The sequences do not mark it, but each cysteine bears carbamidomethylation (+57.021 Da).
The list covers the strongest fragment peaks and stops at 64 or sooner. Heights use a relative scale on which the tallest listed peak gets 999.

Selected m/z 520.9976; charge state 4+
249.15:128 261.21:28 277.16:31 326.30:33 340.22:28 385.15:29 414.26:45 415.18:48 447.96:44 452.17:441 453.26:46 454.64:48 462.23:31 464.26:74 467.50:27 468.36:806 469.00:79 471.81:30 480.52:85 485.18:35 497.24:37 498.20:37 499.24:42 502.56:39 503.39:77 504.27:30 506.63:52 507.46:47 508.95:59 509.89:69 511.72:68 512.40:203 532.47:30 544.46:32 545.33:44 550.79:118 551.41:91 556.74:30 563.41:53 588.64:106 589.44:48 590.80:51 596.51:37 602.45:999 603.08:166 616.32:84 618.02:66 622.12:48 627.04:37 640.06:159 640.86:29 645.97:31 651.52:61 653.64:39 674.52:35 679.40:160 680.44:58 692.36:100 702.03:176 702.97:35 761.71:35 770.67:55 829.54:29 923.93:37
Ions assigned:
- y5, 563.41
- y6, 692.36
- y12^2, 702.03
- y12^3, 468.36
- y15^3, 602.45
- b2, 277.16
- b3, 414.26
- b5, 679.40
- y14-H2O^3, 550.79
- a2, 249.15
- y10^2 or b14^3, 588.64
- b5 isotope, 680.44
Peptide: YLHQHPELSFHEDETAK
Match probability: 0.99
Next best: nothing close
PTMs: none
Elemental formula: C93H133N25O30
Explained intensity: 47%
Cleavages seen: 5 of 16
Organism: Staphylococcus aureus
Residues whose order the peaks leave open: Y1-L2, Q4-H5, P6-H11, D13-K17

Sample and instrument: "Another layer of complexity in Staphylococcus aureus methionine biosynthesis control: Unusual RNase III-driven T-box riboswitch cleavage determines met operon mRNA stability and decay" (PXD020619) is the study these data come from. Origin (species): Staphylococcus aureus subsp. aureus str. Newman. Proteins were digested with trypsin. Frag. method: CID. Fragment masses are of low resolution, good to about 0.5 m/z.